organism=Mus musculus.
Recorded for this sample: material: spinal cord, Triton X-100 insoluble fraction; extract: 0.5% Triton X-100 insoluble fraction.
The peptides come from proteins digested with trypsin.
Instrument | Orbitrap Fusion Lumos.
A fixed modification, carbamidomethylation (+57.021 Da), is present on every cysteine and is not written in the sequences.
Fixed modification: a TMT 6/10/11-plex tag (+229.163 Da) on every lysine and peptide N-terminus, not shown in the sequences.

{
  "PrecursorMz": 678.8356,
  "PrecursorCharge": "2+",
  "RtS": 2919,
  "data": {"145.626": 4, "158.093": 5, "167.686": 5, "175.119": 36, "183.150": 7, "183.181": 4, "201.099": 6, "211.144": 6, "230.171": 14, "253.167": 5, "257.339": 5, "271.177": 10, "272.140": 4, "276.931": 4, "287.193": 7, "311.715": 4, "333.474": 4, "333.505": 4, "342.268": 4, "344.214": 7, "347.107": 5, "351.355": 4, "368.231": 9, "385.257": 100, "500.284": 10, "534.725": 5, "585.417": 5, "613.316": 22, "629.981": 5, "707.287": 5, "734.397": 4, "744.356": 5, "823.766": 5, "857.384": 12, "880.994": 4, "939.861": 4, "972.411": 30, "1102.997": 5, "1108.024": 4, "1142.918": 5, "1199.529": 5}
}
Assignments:
385.26 y3
175.12 y1
972.41 b8
613.32 b5
230.17 intact tag
857.38 b7
271.18 y2-NH3
500.28 y4
368.23 y3-NH3
183.15 internal-PL-CO
344.21 b2
287.19 b1
211.14 internal-PL
744.36 y6
158.09 y1-NH3
Shortlist:
1) GGPGDEDDPLR [99%]
Elemental formula: C53[13C]4H90N15[15N]O22 | Calculated monoisotopic mass: 1355.6520 Da | Cleavages seen: 6 of 10 | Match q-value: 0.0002 | Precursor neutral mass: 1355.657 Da | Order not shown by the fragments: P3-D5, E6-D7, P9-L10